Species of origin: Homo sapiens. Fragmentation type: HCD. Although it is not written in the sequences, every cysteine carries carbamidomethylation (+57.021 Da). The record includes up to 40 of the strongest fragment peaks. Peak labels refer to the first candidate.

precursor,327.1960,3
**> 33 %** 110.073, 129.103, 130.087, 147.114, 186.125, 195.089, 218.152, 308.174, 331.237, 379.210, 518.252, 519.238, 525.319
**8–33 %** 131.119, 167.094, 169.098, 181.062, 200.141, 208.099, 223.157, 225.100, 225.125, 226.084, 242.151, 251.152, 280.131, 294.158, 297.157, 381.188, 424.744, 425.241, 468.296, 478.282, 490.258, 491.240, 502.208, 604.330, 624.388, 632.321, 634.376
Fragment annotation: 147.11 y1 +K; 218.15 y2 +A; 331.24 y3 +I; 468.30 y4 +H; 525.32 y5 +G; 624.39 y6 +V; 242.15 b2 +IQ; 129.10 y1-H2O; 130.09 y1-NH3; 200.14 y2-H2O; 425.24 y8-NH3++; 225.13 b2-NH3; 632.32 b6-NH3; 294.16 int. VGH; 308.17 int. GHI; 379.21 int. GHIA; 110.07 immonium H
Best candidate: IQNVGHIAK (99%)
Modified residues: none | Intensity explained: 54% | From protein: Inosine-5'-monophosphate dehydrogenase 2 (IMPDH2, P12268) | Order not shown by the fragments: I1-Q2